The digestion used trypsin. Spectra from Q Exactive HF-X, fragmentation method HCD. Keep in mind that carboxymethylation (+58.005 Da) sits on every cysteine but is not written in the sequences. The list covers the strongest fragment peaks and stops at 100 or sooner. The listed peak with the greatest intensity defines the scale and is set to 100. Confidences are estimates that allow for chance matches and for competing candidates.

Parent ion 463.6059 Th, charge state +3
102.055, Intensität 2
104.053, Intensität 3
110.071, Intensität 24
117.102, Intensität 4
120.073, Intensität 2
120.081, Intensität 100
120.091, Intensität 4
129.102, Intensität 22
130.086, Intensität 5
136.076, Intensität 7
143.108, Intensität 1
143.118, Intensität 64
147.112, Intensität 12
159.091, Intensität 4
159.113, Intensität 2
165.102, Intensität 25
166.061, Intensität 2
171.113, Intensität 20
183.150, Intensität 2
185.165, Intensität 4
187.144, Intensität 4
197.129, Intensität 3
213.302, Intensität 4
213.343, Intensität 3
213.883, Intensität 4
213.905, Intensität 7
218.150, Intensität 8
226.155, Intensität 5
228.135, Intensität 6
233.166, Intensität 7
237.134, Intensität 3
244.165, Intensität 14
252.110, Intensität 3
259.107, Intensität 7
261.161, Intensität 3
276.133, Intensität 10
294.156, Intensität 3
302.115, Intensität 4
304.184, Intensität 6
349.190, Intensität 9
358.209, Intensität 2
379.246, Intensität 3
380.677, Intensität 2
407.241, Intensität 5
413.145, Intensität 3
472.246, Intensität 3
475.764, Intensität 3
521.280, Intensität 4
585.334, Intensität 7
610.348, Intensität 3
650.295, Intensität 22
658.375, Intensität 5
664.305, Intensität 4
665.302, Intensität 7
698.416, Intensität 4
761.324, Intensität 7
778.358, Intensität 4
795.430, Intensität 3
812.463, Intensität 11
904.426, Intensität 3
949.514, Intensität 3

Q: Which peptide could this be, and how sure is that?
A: AVLGVHNLLNNPK [firm, 99%]

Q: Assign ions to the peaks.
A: 147.112 is y(1); 244.165 is y(2); 358.209 is y(3); 472.246 is y(4); 585.334 is y(5); 698.416 is y(6); 812.463 is y(7); 949.514 is y(8); 171.113 is b(2); 129.102 is y(1)-H2O; 130.086 is y(1)-NH3; 226.155 is y(2)-H2O; 795.430 is y(7)-NH3; 143.118 is a(2); 294.156 is int(GVH); 407.241 is int(LGVH); 110.071 is H immonium